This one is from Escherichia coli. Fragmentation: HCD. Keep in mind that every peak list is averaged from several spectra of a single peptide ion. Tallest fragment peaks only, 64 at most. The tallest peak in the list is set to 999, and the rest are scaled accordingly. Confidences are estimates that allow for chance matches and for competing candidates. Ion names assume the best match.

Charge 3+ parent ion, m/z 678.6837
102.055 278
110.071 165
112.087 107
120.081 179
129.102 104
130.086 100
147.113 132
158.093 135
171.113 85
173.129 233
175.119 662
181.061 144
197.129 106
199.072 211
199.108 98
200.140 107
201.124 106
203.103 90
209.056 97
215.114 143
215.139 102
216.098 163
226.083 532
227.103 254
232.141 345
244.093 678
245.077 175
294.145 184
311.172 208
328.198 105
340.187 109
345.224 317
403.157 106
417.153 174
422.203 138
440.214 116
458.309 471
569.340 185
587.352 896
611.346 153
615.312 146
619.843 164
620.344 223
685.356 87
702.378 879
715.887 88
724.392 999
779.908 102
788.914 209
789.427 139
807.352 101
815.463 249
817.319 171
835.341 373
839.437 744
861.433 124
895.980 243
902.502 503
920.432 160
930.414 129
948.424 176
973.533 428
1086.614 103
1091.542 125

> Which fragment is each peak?
y1 +R at 175.119, y2 +G at 232.141, y3 +I at 345.224, y4 +L at 458.309, y5 +E at 587.352, y6 +D at 702.378, y7 +L at 815.463, y8 +S at 902.502, y9 +A at 973.533, y10 +L at 1086.614, y13^2 +PE[+21.9819]I at 724.392, y14^2 +E at 788.914, y15^2 +T at 839.437, y16^2 +I at 895.980, b2 +EN at 244.093, b7 at 835.341, b8 +I at 948.424, y1-NH3 at 158.093, y2-NH3 at 215.114, y3-NH3 at 328.198, y5-H2O at 569.340, y6-NH3 at 685.356, y14-H2O^2 at 779.908, b2-H2O at 226.083, b4-H2O at 440.214, b8-H2O at 930.414, a1 at 102.055, a2 at 216.098, a7 at 807.352, a8 at 920.432, internal-IG at 171.113, internal-SL-CO at 173.129, internal-IT-H2O at 197.129, internal-EP-CO at 199.108, internal-SL at 201.124, internal-IT at 215.139, internal-EP at 227.103, internal-DE at 245.077, imm(R-NH3) at 112.087, y14^2 13C at 789.427

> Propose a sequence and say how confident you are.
{"ENITEPEILASLDELIGR + a sodium ion in place of a proton (+21.982 Da) (site open)": "99%"}

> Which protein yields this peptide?
Sulfite reductase [NADPH] hemoprotein beta-component (cysI, P17846), residues 520 to 537.

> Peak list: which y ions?
y1, y2, y3, y4, y5, y6, y7, y8, y9, y10, y13, y14, y15 and y16.

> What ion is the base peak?
m/z 724.392 represents y13^2, namely the last 13 residues (PEILASLDELIGR), charge 2+.